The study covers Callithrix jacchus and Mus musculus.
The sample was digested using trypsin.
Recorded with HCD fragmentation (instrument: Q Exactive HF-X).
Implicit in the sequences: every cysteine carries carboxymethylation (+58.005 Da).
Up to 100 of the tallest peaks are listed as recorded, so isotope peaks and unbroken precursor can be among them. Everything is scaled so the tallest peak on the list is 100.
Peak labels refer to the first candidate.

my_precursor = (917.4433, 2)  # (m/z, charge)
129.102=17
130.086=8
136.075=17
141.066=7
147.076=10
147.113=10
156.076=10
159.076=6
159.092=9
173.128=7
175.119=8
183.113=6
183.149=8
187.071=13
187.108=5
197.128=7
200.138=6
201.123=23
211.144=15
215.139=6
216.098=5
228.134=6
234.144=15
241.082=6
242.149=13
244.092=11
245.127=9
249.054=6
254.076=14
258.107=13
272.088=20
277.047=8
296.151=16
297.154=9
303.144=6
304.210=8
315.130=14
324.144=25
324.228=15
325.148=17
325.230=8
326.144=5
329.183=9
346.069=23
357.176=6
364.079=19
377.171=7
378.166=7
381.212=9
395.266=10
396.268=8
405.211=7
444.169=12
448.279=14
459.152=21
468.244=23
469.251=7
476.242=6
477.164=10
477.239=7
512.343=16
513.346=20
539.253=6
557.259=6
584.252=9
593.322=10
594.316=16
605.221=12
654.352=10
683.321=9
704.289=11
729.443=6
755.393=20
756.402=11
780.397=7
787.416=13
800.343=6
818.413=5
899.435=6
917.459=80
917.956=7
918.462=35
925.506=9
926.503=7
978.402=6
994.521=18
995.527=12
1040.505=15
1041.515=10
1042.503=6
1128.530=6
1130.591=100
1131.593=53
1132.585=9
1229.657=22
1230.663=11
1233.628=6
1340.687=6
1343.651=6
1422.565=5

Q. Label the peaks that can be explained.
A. 1130.591 = y10 | 1131.593 = y10 13C | 346.069 = b3-18 | 1229.657 = y11 | 459.152 = b4-18 | 364.079 = b3 | 129.102 = y1-18 | 448.279 = y4 | 605.221 = b5 | 704.289 = b6 | 1230.663 = y11 13C | 477.164 = b4 | 147.113 = y1 | 329.183 = internal SLQ | 584.252 = internal PEDEL | 683.321 = internal PEDELV | 130.086 = y1-17 | 277.047 = b2 | 249.054 = a2 | 1340.687 = y12-17

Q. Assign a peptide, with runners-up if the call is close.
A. DCSLQVPEDELVSTLK
Match confidence: very strong, 99%

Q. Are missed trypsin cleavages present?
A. No site was missed.

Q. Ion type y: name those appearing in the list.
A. y1, y4, y10 and y11.

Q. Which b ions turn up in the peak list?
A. b2, b3, b4, b5 and b6.

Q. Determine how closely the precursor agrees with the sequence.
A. Calculated m/z: 917.4430; error: +0.4 ppm.